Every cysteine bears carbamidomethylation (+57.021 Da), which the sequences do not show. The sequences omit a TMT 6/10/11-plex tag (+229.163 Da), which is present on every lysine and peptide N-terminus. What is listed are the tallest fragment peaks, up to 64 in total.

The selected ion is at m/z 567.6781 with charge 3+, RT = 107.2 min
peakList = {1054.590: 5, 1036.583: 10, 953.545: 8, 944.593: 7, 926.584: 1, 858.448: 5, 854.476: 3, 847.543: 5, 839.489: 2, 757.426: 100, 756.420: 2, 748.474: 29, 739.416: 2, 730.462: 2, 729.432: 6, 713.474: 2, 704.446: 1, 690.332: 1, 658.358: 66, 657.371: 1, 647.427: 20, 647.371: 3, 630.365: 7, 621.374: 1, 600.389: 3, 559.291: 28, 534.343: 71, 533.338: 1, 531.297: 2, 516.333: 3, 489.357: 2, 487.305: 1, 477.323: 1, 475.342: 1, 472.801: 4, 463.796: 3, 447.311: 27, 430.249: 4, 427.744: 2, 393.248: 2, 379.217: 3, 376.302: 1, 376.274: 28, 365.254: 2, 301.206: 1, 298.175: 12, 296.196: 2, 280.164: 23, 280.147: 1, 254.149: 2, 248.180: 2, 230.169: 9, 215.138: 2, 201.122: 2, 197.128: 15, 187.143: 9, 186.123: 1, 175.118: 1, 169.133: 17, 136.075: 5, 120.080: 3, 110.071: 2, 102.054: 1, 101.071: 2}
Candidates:
* AEEVVPVTISAK | 99%
Modifications: only the fixed ones | Calculated monoisotopic mass: 1700.0126 Da | Precursor mass error: -0.1 ppm | Matched intensity: 90% | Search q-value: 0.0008 | From protein: Acetyl-CoA acetyltransferase, mitochondrial (ACAT1, A0ABI7XE45) | Location: 232-243 | Protein's organism: Felis catus | Precursor neutral mass: 1700.012 Da
Marked peaks:
- 757.426: b(5)+
- 534.343: y(3)+
- 658.358: b(4)+
- 748.474: y(5)+
- 559.291: b(3)+
- 376.274: y(1)+
- 447.311: y(2)+
- 280.164: int PVT-H2O
- 647.427: y(4)+
- 169.133: int VP-CO
- 197.128: int VP
- 298.175: int PVT
- 1036.583: b(8)-H2O+
- 230.169: whole tag
- 187.143: int TI-CO
- 953.545: b(7)+
- 630.365: a(4)+
- 944.593: y(7)+
- 729.432: a(5)+
- 847.543: y(6)+
- 1054.590: b(8)+
- 430.249: b(2)+
- 472.801: y(7)++
- 516.333: y(3)-H2O+
- 854.476: b(6)+
- 463.796: y(7)-H2O++
- 201.122: int VT
- 531.297: a(3)+
- 739.416: b(5)-H2O+
- 215.138: int TI
- 730.462: y(5)-H2O+
- 296.196: int VVP
- 926.584: y(7)-H2O+
- 102.054: imm. E
- 301.206: b(1)+

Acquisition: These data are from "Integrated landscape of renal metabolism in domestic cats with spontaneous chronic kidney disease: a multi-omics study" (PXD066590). The sample derives from Felis catus. Sample conditions: material: kidney cortex. The protease here was trypsin. MS instrument: Orbitrap Fusion Lumos.